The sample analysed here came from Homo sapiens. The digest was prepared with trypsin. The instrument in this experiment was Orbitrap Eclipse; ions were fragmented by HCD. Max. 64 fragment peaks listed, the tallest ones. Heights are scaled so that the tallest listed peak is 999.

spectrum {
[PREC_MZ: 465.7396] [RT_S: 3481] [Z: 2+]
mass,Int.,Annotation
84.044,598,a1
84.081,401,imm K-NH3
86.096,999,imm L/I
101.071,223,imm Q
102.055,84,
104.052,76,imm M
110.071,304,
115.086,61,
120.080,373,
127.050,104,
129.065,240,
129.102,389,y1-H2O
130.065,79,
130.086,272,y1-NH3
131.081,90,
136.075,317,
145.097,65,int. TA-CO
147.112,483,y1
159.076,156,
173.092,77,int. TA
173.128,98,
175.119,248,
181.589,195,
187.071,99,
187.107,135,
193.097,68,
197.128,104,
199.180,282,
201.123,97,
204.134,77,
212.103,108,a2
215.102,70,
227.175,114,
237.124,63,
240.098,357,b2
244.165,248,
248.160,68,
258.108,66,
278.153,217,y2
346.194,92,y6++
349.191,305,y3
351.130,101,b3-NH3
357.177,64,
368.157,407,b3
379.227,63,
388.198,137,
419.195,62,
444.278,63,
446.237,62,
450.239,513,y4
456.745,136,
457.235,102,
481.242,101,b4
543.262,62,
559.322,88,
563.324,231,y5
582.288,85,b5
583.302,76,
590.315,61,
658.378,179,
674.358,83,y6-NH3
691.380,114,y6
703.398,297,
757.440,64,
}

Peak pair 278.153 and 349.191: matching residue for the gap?
Here the gap is 71.038, a match for alanine (A) with its residue mass of 71.037.

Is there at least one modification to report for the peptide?
Yep: cyclisation to pyroglutamate on the N-terminus.

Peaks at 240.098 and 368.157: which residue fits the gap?
The match is glutamine (Q): gap 128.059, residue mass 128.059.

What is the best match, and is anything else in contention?
[-17.0265]-QQQLTAMK
Reliability: 0.99
Alternatives: -

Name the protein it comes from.
Myosin-11 (MYH11, P35749), residues 810 to 817 (shared; other genes: 1).

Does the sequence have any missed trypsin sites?
No, none.

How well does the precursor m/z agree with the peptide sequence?
With a calculated m/z of 465.7393, the error comes to +0.6 ppm.